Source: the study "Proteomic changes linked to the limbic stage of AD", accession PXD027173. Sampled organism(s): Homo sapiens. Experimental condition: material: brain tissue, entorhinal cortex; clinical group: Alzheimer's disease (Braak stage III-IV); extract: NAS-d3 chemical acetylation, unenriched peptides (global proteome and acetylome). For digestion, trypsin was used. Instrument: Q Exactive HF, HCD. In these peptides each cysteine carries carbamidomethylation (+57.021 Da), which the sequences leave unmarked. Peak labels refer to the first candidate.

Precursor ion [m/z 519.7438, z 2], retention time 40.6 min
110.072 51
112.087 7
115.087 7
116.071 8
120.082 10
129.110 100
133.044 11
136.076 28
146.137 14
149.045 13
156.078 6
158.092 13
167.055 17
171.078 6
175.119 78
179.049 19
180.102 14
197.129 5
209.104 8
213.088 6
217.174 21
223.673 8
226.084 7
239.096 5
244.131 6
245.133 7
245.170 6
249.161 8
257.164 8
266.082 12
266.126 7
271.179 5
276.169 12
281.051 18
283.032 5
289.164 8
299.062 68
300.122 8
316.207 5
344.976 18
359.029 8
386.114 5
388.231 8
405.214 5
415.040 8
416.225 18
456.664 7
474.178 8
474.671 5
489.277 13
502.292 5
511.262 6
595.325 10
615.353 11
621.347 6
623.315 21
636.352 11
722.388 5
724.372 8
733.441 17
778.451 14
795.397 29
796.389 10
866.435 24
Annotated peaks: 175.119 is y1, 289.164 is y2, 388.231 is y3, 489.277 is y4, 636.352 is y5, 796.389 is y6, 158.092 is y1-NH3, 226.084 is b2-NH3, 386.114 is b3-NH3, 112.087 is R-NH3 immonium, 120.082 is F immonium, 133.044 is C(cam) immonium
Ranked matches:
1. QNCFTVNR - confident, 99%
Modifications: only the fixed ones; Elemental formula: C42H67N15O14S; Error: +1.7 ppm; Matched intensity: 20%; Bond coverage: 6 of 7; Precursor neutral mass: 1037.473 Da; Order taken from the database: Q1-N2